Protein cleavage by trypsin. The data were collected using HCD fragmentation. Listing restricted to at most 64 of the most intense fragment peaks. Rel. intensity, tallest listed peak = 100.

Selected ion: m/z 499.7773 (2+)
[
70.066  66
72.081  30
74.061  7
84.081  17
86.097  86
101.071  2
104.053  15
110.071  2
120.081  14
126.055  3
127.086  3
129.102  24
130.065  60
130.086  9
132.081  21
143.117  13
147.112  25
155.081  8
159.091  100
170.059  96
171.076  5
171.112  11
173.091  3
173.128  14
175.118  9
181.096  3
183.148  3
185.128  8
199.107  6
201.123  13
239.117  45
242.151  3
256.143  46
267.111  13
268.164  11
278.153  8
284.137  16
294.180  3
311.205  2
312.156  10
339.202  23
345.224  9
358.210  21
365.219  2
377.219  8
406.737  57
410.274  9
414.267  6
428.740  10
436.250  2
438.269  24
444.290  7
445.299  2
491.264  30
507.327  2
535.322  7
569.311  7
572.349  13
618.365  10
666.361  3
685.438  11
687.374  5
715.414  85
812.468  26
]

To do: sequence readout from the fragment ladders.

With a charge of 2+, the precursor at m/z 499.7773 amounts to 997.540 Da as a neutral molecule.

Stepping through the y ions from the C-terminus, beginning from water plus a proton (19.018):
y1 147.112: +128.094 = K
y2 278.153: +131.041 = M
y3 377.219: +99.066 = V
y 618.365: +241.146 = a gap (could be L/I + Q, in either order)
y 715.414: +97.049 = P
y 812.468: +97.054 = P
Subtracting the last y ion from MH+: 186.08 = W

Partial sequence: WPP[gap 241.146]VMK.

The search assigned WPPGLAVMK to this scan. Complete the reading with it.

GLA accounts for the 241.146 gap (calc. 241.143).
Whole peptide: calculated 997.542 Da, measured 997.540.

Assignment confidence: very high, 99%
Marked peaks: imm. P = 70.066, imm. V = 72.081, imm. K-NH3 = 84.081, imm. L/I = 86.097, imm. M = 104.053, internal PG-CO = 127.086, y1-H2O = 129.102, y1-NH3 = 130.086, internal GL-CO = 143.117, y1 = 147.112, internal PG = 155.081, imm. W = 159.091, internal GL = 171.112, internal LA = 185.128, internal GLA = 242.151, a2 = 256.143, internal PGL = 268.164, y2 = 278.153, b2 = 284.137, internal PGLA = 339.202, y7++ = 358.210, internal PPGL = 365.219, y3 = 377.219, y8++ = 406.737, internal PPGLA = 436.250, internal PGLAV = 438.269, prec-NH3++ = 491.264, internal PPGLAV = 535.322, internal PGLAVM = 569.311, y6 = 618.365, y7 = 715.414, y8 = 812.468